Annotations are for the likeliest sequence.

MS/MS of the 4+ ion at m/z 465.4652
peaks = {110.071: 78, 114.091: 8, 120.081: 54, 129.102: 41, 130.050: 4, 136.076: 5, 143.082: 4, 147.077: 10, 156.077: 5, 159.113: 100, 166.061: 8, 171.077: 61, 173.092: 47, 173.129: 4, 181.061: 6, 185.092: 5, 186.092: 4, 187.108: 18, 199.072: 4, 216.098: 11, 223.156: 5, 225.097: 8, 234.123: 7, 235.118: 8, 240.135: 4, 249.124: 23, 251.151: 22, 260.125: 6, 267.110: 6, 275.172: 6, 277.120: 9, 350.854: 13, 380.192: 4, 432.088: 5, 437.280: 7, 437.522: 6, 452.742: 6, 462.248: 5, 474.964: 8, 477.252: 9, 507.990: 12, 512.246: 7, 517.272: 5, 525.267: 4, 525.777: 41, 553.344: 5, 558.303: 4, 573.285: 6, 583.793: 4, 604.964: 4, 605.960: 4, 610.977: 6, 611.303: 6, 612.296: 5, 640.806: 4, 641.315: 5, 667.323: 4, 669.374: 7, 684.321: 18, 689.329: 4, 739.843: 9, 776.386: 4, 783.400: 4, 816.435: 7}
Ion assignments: y1+ +Q at 147.077, y2+ +K at 275.172, y5+ +HEK at 669.374, y6+ +F at 816.435, y7++ +H at 477.252, y8++ +P at 525.777, y8+++ at 350.854, y10++ +DD at 640.806, y11++ +S at 684.321, b2+ +FE at 277.120, y1-NH3+ at 130.050, y12-NH3++ at 739.843, a2+ at 249.124, internal PHFHEK at 776.386, Imm-H at 110.071, Imm-F at 120.081
Assignment: FESQSDDPHFHEKKQ, almost certain
Monoisotopic mass: 1857.8282 Da
Error: +1.9 ppm
Explained intensity: 36%
Backbone bonds with an ion: 9 of 14
Species: Homo sapiens

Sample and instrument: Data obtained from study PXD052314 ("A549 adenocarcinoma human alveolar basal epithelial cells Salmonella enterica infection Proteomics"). The study's record names Escherichia coli and Homo sapiens. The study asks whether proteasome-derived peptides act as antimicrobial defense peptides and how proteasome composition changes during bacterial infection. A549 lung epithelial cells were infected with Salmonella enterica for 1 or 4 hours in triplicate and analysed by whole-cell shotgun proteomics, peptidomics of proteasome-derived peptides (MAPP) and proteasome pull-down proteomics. Sample details: strain: A549; material: cells. There was no protease digestion in this experiment. Fragmentation was carried out by HCD, with Orbitrap Exploris 480 as the instrument.